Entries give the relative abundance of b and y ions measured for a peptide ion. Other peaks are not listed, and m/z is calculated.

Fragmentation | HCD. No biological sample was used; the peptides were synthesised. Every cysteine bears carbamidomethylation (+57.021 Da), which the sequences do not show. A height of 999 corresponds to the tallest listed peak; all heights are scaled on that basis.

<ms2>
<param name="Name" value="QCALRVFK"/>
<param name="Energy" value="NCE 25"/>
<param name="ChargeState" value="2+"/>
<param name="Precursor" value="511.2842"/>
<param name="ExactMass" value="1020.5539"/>
<x>147.113 289.096 294.181 360.134 364.697 367.240 393.250 438.231 447.255 473.218 549.351 629.319 662.435 728.387 733.472 875.456 893.503</x>
<rel_int>779 370 450 110 80 50 110 999 190 30 250 60 250 180 799 400 250</rel_int>
<assignment>"y1+" "b2+" "y2+" "b3+" "b6++" "y6++" "y3+" "b7++" "y7++" "b4+" "y4+" "b5+" "y5+" "b6+" "y6+" "b7+" "y7+"</assignment>
</ms2>

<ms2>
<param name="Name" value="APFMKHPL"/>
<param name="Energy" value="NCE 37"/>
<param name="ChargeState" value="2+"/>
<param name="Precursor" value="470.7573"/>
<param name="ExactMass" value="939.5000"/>
<x>132.102 169.097 229.155 316.166 366.214 386.712 435.239 447.206 494.309 575.301 625.349 772.417 869.470</x>
<rel_int>20 230 999 100 240 40 130 20 50 20 130 180 10</rel_int>
<assignment>"y1+" "b2+" "y2+" "b3+" "y3+" "y6++" "y7++" "b4+" "y4+" "b5+" "y5+" "y6+" "y7+"</assignment>
</ms2>

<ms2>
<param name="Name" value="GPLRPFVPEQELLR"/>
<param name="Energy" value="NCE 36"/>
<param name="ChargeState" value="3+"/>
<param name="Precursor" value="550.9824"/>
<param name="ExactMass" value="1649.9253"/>
<x>155.081 175.119 261.163 268.166 288.203 334.698 384.232 401.287 424.267 432.758 442.745 521.319 530.330 658.388 668.388 692.391 748.933 767.456 787.431 884.484 993.552</x>
<rel_int>60 230 30 30 100 90 100 210 320 30 420 30 290 779 579 40 70 699 569 999 50</rel_int>
<assignment>"b2+" "y1+" "b5++" "b3+" "y2+" "b6++" "b7++" "y3+" "b4+" "b8++" "y7++" "b5+" "y4+" "y5+" "b6+" "y11++" "y12++" "b7+" "y6+" "y7+" "b9+"</assignment>
</ms2>